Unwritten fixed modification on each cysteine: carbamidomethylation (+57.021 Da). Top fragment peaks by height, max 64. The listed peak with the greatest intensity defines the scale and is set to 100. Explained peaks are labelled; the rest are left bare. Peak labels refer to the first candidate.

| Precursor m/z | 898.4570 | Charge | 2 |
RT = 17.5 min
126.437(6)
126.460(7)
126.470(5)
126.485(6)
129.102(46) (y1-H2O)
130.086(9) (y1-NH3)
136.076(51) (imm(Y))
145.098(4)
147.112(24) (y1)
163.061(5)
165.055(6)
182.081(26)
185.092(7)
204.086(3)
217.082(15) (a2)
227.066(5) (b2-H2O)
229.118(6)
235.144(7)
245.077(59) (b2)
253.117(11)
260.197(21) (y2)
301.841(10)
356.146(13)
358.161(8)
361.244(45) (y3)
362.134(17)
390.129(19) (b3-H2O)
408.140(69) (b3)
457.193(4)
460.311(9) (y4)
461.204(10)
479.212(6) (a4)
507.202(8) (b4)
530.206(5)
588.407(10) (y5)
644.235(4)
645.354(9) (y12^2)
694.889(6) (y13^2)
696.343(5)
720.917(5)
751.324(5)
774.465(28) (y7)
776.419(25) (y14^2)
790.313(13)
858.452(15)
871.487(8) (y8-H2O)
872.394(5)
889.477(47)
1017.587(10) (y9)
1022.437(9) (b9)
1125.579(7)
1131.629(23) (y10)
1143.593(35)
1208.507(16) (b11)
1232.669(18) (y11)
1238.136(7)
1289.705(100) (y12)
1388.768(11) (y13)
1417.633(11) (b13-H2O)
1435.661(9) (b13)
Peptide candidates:
1. EDYVGTNKDGEKVTLK [0.99]
Calculated monoisotopic mass: 1794.9000 Da
Share of listed intensity explained: 68%
Bond coverage: 12 of 15
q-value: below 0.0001
Organism: Sordaria macrospora
Measured neutral mass: 1794.899 Da
Stretches of unproven order: E1-D2, K8-D9, G10-E11

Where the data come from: The sample was sourced from Sordaria macrospora. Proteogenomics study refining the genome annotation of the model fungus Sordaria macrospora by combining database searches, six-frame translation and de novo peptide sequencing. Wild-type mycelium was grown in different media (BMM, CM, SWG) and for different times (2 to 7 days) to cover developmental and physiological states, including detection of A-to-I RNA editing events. The sample: strain: R19027 (wild type); genotype: wild type; genome: PRJNA391581; material: mycelium; time: 7 days; medium: BMM liquid medium; method: trypsin digestion, pH 8. Proteolysis: trypsin.